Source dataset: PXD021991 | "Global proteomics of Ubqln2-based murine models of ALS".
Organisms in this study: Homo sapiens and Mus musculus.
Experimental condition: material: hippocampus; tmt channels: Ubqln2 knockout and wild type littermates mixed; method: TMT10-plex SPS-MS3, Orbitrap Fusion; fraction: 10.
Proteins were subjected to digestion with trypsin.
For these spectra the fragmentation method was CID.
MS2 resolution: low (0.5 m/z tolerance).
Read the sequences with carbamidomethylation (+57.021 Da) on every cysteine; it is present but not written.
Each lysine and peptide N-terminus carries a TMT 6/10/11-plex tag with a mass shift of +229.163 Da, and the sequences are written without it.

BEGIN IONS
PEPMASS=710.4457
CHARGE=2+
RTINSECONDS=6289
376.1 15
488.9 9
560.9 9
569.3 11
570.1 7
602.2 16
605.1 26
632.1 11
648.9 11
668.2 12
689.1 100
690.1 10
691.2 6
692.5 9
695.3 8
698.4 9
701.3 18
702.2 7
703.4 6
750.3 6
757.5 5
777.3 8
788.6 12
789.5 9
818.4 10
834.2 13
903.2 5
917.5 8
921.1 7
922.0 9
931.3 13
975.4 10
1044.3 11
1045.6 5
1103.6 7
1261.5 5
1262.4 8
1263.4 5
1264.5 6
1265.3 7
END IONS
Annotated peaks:
- 602.2: y3
- 788.6: y5
- 917.5: y6
- 1103.6: y8
- 632.1: b4
- 818.4: b6
- 931.3: b7
- 1044.3: b8
- 903.2: a7
- 376.1: y1 or a2
Proposed peptide: SSVESVLIK 0.99
Modified residues: only the fixed ones | Formula: C58[13C]8H116N12[15N]2O19 | Calculated mass: 1418.8750 Da | Matched intensity: 23% | Bonds covered: 6 of 8 | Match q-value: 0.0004 | Observed mass: 1418.877 Da | Order taken from the database: S2-V3, S5-V6